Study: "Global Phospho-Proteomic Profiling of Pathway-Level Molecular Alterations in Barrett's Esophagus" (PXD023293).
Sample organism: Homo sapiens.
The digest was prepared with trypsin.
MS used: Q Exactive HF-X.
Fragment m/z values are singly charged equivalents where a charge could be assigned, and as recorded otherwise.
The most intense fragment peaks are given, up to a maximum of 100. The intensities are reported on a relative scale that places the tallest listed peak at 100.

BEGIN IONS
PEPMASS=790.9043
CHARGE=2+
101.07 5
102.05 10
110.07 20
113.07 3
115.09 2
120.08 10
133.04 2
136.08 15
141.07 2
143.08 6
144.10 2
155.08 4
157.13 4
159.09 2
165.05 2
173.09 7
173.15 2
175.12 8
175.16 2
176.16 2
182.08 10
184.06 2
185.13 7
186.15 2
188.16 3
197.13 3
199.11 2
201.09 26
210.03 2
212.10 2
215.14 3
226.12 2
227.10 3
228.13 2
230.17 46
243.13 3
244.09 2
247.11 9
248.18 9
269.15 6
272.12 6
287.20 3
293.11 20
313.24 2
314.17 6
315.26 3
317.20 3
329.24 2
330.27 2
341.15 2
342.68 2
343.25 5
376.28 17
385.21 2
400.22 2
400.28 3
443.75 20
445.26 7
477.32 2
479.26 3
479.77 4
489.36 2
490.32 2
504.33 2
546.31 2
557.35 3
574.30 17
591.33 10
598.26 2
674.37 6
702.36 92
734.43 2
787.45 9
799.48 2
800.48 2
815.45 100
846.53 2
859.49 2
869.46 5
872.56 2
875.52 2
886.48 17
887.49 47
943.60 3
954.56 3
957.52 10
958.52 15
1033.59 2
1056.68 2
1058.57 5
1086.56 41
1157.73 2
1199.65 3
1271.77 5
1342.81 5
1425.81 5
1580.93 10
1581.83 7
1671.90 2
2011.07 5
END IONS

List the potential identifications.
[+229.1629]-SQEQLAAELAEY (confidence 99%)

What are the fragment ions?
imm(Q)	101.07
imm(E)	102.05
int(AA-CO)	115.09
imm(Y)	136.08
int(AA)	143.08
int(LA-CO)	157.13
int(AE-CO)	173.09
y1	182.08
int(LA)	185.13
int(AE)	201.09
int(EL-CO)	215.14
tag ion	230.17
int(EL)	243.13
int(AAE)	272.12
y2-H2O	293.11
int(AEL)	314.17
b1	317.20
int(LAAE)	385.21
b2	445.26
a3	546.31
b3	574.30
a4	674.37
b4	702.36
a5	787.45
b5	815.45
b6-NH3	869.46
b6	886.48
b7	957.52
a8	1058.57
b8	1086.56
b9	1199.65

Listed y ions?
y1.

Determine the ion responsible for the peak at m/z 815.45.
Ion: b5. m/z: 815.45. Corresponds to the first 5 residues (SQEQL), charge 1+.

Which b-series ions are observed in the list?
b1, b2, b3, b4, b5, b6, b7, b8 and b9.